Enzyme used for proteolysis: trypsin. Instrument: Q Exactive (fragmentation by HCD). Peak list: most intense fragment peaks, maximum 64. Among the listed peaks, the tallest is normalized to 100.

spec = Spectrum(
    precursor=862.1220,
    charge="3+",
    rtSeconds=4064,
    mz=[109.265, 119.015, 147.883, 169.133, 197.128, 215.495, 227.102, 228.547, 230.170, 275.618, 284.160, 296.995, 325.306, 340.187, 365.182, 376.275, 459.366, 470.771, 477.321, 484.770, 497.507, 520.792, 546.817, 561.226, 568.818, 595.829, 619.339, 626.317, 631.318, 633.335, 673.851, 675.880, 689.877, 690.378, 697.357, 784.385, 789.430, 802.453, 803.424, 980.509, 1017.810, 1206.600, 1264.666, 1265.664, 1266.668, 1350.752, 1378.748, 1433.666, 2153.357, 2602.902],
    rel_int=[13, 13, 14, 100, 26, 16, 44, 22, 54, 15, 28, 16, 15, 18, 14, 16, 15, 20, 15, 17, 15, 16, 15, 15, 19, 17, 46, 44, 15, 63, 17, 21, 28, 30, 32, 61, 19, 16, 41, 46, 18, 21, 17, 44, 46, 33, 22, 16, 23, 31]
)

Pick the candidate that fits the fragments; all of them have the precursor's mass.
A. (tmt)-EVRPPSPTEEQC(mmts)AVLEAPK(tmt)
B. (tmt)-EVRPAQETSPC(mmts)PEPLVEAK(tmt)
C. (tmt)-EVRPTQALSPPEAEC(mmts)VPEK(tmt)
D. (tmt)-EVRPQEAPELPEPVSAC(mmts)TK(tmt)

The answer is D. The counts of b and y ions that match are 1 for A, 1 for B, 2 for C and 13 for D.

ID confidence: very strong
Ion assignments: 376.275 -> y_1, 477.321 -> y_2, 626.317 -> y_3, 697.357 -> y_4, 784.385 -> y_5, 980.509 -> y_7, 1206.600 -> y_9, 484.770 -> b_6++, 568.818 -> b_8++, 1265.664 -> b_9, 633.335 -> b_9++, 1378.748 -> b_10, 689.877 -> b_10++, 1350.752 -> a_10, 284.160 -> internal PVS, 340.187 -> internal PEL, 230.170 -> whole tag, 690.378 -> b_10++ M+1, 1266.668 -> b_9 M+1